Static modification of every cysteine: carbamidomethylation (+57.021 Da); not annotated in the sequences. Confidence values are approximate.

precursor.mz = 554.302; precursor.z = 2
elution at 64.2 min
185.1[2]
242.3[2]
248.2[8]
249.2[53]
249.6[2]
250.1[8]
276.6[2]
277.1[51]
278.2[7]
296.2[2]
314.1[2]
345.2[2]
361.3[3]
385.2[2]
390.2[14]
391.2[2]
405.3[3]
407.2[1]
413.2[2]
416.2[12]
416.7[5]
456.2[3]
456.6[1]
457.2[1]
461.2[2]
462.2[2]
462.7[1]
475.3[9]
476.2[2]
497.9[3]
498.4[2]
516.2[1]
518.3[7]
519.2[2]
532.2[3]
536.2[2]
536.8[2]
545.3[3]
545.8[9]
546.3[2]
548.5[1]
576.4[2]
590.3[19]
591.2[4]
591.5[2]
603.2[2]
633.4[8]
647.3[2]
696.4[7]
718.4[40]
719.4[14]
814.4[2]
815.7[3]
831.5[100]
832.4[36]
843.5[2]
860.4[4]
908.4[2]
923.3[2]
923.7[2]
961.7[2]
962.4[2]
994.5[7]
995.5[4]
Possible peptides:
1. LYLQDNLTK: secure
PTMs: none | Formula: C50H82N12O16 | Monoisotopic mass: 1106.5972 Da | Explained intensity: 79% | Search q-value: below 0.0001 | Neutral mass: 1106.589 Da | Order not fixed by the main ion series: T8-K9
Peak annotations:
m/z 248.2: y2
m/z 361.3: y3
m/z 475.3: y4
m/z 590.3: y5
m/z 718.4: y6
m/z 831.5: y7
m/z 416.2: y7++
m/z 994.5: y8
m/z 497.9: y8++
m/z 277.1: b2
m/z 390.2: b3
m/z 518.3: b4
m/z 633.4: b5
m/z 860.4: b7
m/z 249.2: a2
m/z 545.3: parent-H2O++
m/z 391.2: b3 isotope
m/z 476.2: y4 isotope
m/z 519.2: b4 isotope
m/z 591.2: y5 isotope
m/z 719.4: y6 isotope
m/z 832.4: y7 isotope
m/z 995.5: y8 isotope

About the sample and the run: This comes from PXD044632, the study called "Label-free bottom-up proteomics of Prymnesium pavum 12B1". The sample originates from Prymnesium parvum. Protease: trypsin. MS instrument: Orbitrap Fusion | fragmentation: CID. Fragment masses are of low resolution, good to about 0.5 m/z.